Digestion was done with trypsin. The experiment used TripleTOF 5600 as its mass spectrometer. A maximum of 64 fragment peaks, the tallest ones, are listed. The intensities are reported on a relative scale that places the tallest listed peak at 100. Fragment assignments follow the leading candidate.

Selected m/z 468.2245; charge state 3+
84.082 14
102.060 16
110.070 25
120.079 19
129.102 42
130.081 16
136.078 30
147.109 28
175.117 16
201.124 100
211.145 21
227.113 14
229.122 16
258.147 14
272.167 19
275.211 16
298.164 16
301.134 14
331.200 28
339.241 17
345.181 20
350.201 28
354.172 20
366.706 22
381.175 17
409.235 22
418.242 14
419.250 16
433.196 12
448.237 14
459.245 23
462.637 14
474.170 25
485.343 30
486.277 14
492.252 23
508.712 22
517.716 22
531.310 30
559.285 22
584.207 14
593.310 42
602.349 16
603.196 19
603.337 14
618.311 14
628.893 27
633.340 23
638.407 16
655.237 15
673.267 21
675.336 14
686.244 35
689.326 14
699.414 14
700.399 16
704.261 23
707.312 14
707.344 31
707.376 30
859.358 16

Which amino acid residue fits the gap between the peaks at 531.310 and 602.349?
Measured gap 71.039 versus residue mass 71.037: a match to alanine (A).

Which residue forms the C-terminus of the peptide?
Lysine (K).

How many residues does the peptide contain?
Its length is 13 residues.

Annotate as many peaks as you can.
- y3, 331.200
- y5, 531.310
- y6, 602.349
- y7, 699.414
- y7(2+), 350.201
- b4, 474.170
- b5, 603.196
- b6, 704.261
- y1-H2O, 129.102
- b6-H2O, 686.244
- immonium K-NH3, 84.082

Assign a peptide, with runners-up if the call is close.
  PC(cam)SEETPAISPSK, 0.95

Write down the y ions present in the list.
y3, y5, y6 and y7.

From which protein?
Isoform 2 of Deoxyuridine 5'-triphosphate nucleotidohydrolase, mitochondrial (DUT, P33316-2), residues 2 to 14.

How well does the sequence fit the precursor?
The computed m/z is 468.2221; the error is therefore +5.0 ppm.

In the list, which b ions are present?
b4, b5 and b6.